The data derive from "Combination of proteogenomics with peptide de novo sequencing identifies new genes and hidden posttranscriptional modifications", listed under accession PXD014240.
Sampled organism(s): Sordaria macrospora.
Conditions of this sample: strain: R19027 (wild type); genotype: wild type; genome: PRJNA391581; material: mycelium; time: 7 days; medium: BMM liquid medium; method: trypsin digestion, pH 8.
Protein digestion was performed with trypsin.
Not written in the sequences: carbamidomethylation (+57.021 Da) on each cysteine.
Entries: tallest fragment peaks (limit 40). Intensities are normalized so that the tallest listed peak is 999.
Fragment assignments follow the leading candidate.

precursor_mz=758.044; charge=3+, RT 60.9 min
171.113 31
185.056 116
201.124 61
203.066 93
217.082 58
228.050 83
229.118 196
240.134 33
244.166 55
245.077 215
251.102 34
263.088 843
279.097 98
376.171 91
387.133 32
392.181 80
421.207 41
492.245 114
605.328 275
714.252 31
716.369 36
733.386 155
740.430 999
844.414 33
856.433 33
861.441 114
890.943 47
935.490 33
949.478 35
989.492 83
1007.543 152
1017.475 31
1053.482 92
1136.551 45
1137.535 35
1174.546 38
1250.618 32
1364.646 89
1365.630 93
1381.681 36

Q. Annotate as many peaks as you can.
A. LD-CO internal (201.124); LD internal (229.118); y2-H2O (245.077); y2 (263.088); y3 (376.171); b3 (421.207); b4 (492.245); b5 (605.328); b6-NH3 (716.369); b6 (733.386); b7-NH3 (844.414); b7 (861.441); y15^2 (890.943); b8 (989.492); b9 (1136.551); b11 (1364.646)

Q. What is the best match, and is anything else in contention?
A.
#1 KYEAIQQQM[+15.9949]LDKFASVIDE, probability 99%

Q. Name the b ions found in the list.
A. b3, b4, b5, b6, b7, b8, b9 and b11.

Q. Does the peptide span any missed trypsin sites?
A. Cleavage did not occur after K1 and K12; the total is 2.

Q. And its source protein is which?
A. V-type proton ATPase catalytic subunit A (SMACR_07533, A0A8S8ZUJ3), residues 812 to 830.